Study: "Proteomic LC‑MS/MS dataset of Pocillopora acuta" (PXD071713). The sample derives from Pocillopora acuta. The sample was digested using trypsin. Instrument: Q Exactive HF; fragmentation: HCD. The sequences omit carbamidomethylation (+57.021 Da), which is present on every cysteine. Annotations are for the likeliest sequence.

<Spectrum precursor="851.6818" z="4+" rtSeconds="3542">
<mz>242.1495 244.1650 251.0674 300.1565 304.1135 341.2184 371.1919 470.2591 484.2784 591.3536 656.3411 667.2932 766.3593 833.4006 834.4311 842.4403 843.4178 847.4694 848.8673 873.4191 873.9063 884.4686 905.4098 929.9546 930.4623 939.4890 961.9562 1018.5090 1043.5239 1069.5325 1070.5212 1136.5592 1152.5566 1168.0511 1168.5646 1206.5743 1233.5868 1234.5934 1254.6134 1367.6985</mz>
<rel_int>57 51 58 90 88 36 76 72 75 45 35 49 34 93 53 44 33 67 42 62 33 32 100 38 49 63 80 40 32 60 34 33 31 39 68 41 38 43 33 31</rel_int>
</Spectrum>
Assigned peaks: GLA internal 242.15; b3 300.16; NLI internal 341.22; b4 371.19; b5 484.28; y5 667.29; y6 766.36; y14 2+ 848.87; y15 2+ 905.41; y16-CH4SO 2+ 929.95; y16-CH4SO 2+ isotope 930.46; y16 2+ 961.96; y17 2+ 1018.51; y9 1069.53; y20 2+ 1168.05; y10 1206.57; y21 2+ 1233.59
Proposed peptide: ADIALIGLAVMGQNLILNM(ox)NDHGFVVCAFNR with an M+1 precursor, high, 85%
Modified residues: oxidation on M19
Elemental formula: C149H240N42O43S3
Theoretical neutral mass: 3401.7047 Da
Bonds covered: 13 of 30
Source protein: 6-phosphogluconate dehydrogenase, decarboxylating (PMEA_00016670, A0AAU9VSZ5)
Location: 22-52
Precursor neutral mass: 3402.698 Da (M+1 peak)
Residues the ladder does not order: A1-I3, I6-V10, G12-N14, N18-D21, G23-V25, C27-R31